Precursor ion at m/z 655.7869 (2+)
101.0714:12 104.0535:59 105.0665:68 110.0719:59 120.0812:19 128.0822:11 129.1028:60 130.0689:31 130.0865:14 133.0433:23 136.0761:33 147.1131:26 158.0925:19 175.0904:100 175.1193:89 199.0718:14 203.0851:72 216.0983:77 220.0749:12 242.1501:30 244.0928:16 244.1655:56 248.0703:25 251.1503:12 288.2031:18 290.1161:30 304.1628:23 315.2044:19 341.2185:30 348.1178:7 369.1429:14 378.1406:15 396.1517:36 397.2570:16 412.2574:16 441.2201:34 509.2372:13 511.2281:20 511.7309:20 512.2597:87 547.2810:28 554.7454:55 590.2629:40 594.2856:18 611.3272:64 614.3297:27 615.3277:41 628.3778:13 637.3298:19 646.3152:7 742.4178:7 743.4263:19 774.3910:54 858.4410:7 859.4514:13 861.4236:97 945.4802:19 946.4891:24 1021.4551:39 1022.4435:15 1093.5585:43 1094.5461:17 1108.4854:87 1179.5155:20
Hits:
  MASC(cam)SYVAHER: near certain, 99%
Modifications: carbamidomethylation on C4
Formula: C53H83N17O18S2
Calculated monoisotopic mass: 1309.5543 Da
Precursor mass error: +3.7 ppm
Explained intensity: 55%
Protein match: Twist-related protein 1 (TWIST1, Q15672)
Organism: Homo sapiens
Labelled peaks: 175.1193 -> y1, 304.1628 -> y2, 441.2201 -> y3, 512.2597 -> y4, 611.3272 -> y5, 774.3910 -> y6, 861.4236 -> y7, 1021.4551 -> y8, 511.2281 -> y8 2+, 1108.4854 -> y9, 554.7454 -> y9 2+, 1179.5155 -> y10, 590.2629 -> y10 2+, 203.0851 -> b2, 290.1161 -> b3, 158.0925 -> y1-NH3, 175.0904 -> a2, 220.0749 -> internal-SC(cam)-CO, 248.0703 -> internal-SC(cam), 104.0535 -> Imm-M, 110.0719 -> Imm-H, 133.0433 -> Imm-C(cam), 136.0761 -> Imm-Y, 511.7309 -> y8 2+ iso1

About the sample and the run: Source organism: Homo sapiens. Sample conditions: material: cell line; strain: TOV112D. Proteolytic enzyme: trypsin. Fragmentation method: HCD.